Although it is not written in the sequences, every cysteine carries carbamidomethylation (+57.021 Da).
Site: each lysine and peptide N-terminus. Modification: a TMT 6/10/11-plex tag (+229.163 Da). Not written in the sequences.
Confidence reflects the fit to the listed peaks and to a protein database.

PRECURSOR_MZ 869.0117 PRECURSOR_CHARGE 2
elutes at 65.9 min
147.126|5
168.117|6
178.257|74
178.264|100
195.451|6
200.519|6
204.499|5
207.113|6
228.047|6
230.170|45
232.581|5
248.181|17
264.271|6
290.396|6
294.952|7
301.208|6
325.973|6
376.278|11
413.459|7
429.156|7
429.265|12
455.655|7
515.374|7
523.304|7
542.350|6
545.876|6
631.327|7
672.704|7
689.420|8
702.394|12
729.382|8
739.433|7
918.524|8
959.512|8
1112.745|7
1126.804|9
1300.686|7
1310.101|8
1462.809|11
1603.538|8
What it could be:
1. AQIFTQMQALK	90%
Molecular formula: C73[13C]8H135N17[15N]2O20S | Monoisotopic mass: 1736.0061 Da | Precursor mass error: +1.6 ppm | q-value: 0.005 | Species: Cricetulus griseus
What each peak is:
m/z 230.170: cleaved tag
m/z 429.265: b2
m/z 376.278: y1
m/z 689.420: b4
m/z 918.524: b6
m/z 542.350: b3
m/z 301.208: b1

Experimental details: The sample originates from Cricetulus griseus. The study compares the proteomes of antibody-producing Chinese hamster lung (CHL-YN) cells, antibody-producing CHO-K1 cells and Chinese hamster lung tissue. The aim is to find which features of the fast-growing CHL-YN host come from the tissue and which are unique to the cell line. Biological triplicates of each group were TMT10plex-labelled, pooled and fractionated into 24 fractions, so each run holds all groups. Sample details: tmt channels: CHO-K1-IgG cells, CHL-YN-IgG cells, lung tissue (triplicates); fraction: 23. Protein cleavage by trypsin. The measurements used Orbitrap Fusion Lumos as the mass spectrometer and HCD for fragmentation.